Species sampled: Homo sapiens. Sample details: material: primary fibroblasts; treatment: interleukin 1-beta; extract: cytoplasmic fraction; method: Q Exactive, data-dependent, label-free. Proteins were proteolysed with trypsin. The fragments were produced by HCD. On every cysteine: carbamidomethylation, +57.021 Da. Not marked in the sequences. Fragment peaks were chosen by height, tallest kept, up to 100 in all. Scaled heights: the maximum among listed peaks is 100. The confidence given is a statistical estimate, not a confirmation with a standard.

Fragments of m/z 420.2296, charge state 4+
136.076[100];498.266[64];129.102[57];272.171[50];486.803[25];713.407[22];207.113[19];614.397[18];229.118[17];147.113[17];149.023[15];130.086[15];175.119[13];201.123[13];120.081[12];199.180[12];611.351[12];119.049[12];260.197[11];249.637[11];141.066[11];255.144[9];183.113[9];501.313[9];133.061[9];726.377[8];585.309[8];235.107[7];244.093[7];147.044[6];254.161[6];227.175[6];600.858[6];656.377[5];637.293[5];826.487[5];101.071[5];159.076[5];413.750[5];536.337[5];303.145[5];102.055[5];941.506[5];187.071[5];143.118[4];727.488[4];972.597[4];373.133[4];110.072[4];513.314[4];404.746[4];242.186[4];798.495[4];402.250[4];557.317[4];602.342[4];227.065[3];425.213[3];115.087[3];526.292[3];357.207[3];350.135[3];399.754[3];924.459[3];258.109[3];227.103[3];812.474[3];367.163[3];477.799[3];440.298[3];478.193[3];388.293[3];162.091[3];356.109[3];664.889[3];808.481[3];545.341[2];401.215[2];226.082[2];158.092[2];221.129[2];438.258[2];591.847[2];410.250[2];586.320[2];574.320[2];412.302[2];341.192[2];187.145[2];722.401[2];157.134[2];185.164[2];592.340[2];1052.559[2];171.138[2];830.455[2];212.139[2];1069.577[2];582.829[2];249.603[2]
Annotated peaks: 147.113 = y1 +K | 260.197 = y2 +I | 388.293 = y3 +K | 972.597 = y8 | 486.803 = y8^2 | 536.337 = y9^2 +V | 600.858 = y10^2 +E | 664.889 = y11^2 +Q | 722.401 = y12^2 +D | 235.107 = b2 +YA | 350.135 = b3 +D | 478.193 = b4 +Q | 129.102 = y1-H2O | 130.086 = y1-NH3 | 242.186 = y2-H2O | 477.799 = y8-H2O^2 | 591.847 = y10-H2O^2 | 592.340 = y10-NH3^2 | 656.377 = y11-NH3^2 | 637.293 = b11-NH3^2 | 207.113 = a2 | 341.192 = PRS internal | 373.133 = DQE internal | 713.407 = PRSPFK internal | 101.071 = imm. Q | 102.055 = imm. E | 120.081 = imm. F | 136.076 = imm. Y
Matches:
- YADQEVPRSPFKIK (prob. 0.99)
PTMs: none
Elemental formula: C77H120N20O22
Mass error: +0.4 ppm
Cleavages seen: 8 of 13
Protein: Filamin-C (FLNC, Q14315)
Taxon: Homo sapiens
Residues whose order the peaks leave open: Y1-A2, P7-F11